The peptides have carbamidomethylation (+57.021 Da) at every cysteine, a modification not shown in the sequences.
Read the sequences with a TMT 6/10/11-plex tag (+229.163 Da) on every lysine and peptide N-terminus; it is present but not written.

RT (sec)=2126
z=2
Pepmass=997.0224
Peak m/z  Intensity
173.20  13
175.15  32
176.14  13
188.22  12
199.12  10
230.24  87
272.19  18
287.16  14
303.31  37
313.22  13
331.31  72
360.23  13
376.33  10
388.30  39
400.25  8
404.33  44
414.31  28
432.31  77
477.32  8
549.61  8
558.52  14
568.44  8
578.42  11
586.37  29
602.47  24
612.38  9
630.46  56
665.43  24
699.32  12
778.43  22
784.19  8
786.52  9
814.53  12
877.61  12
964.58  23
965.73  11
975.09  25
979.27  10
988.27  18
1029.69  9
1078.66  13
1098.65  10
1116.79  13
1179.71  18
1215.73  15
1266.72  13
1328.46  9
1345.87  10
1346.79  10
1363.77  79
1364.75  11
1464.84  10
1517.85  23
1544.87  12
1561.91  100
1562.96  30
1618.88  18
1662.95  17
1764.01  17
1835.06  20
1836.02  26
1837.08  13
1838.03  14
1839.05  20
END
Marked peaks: y1 +R 175.15, y4 +STN 477.32, y5 +T 578.42, y6 +S 665.43, y7 +L 778.43, y8 +V 877.61, y9 +S 964.58, y10 +N 1078.66, y11 +T 1179.71, y12 +S 1266.72, y13 +P 1363.77, y14 +T 1464.84, y15 +P 1561.91, y16 +T 1662.95, b1 +T 331.31, b2 +T 432.31, b4 +PT 630.46, b6 +PS 814.53, b8 +TN 1029.69, b9 +S 1116.79, b10 +V 1215.73, y2-NH3 272.19, y15-NH3 1544.87, b2-H2O 414.31, b4-H2O 612.38, b9-H2O 1098.65, a1 303.31, a2 404.33, a4 602.47, a6 786.52, precursor-H2O^2 988.27, y9+i 965.73, y13+i 1364.75, y15+i 1562.96
Match: TTPTPSTNSVLSTSTNR, probability 99%
Mods: only the fixed ones | Chemical formula: C79[13C]4H142N23[15N]O32 | Monoisotopic mass: 1992.0327 Da | Bond coverage: 14 of 16 | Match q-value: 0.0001 | From protein: Serine/threonine-protein kinase MARK2 (MARK2, Q7KZI7) | Stretches of unproven order: S14-N16

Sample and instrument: Source organism: Homo sapiens. The protein sample was treated with trypsin for digestion. Fragmentation was carried out by HCD, with Orbitrap Fusion as the instrument. Fragment tolerance: 0.5 m/z.